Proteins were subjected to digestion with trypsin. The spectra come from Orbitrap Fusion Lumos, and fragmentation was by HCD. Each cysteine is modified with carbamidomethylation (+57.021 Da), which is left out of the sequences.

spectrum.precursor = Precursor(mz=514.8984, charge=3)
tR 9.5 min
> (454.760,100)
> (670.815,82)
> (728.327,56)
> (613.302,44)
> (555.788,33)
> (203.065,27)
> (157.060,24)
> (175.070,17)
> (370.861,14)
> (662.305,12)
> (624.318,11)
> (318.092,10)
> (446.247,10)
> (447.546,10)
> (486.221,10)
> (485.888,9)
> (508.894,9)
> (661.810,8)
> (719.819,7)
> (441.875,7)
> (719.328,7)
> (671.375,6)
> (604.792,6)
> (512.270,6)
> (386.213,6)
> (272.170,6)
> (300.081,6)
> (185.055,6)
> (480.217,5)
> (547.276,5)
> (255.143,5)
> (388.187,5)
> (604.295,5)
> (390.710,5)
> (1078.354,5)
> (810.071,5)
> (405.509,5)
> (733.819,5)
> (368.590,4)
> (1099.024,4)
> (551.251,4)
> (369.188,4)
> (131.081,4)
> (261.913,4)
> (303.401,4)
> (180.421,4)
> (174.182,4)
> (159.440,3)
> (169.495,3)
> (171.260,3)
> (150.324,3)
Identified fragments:
272.170 y2
386.213 y3
624.318 y5
390.710 y6 2+
454.760 y7 2+
512.270 y8 2+
555.788 y9 2+
613.302 y10 2+
670.815 y11 2+
447.546 y11 3+
728.327 y12 2+
485.888 y12 3+
203.065 b2
318.092 b3
255.143 y2-NH3
369.188 y3-NH3
446.247 y7-NH3 2+
547.276 y9-NH3 2+
604.295 y10-H2O 2+
604.792 y10-NH3 2+
661.810 y11-H2O 2+
662.305 y11-NH3 2+
719.328 y12-H2O 2+
719.819 y12-NH3 2+
185.055 b2-H2O
300.081 b3-H2O
175.070 a2
508.894 p-H2O 3+
486.221 y12 3+ isotope
Matches:
1. SDDDSDKRTHNPR (very strong, 99%)
Molecular formula: C59H95N23O26
Precursor mass error: -5.5 ppm
Intensity explained: 81%
Bond coverage: 10 of 12
Observed mass: 1541.673 Da